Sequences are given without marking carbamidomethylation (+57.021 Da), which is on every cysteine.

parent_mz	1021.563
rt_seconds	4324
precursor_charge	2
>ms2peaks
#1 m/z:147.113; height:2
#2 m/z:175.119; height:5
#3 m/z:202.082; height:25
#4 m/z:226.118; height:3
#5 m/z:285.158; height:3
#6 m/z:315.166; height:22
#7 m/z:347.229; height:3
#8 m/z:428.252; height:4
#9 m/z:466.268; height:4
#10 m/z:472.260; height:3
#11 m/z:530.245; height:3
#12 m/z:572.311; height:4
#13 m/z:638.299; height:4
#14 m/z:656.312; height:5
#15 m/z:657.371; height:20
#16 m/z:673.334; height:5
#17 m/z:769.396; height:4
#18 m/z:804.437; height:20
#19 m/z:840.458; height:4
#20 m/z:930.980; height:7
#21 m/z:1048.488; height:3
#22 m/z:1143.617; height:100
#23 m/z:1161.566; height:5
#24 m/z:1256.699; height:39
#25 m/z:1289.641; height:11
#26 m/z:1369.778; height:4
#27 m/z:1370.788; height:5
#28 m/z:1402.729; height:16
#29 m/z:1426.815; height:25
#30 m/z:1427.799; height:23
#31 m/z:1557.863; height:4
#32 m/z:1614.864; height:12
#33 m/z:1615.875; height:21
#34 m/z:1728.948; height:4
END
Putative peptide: not identified
Neutral mass: 2041.111 Da

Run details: Enzyme: trypsin. For these measurements the instrument was Q Exactive HF and fragmentation was done by HCD.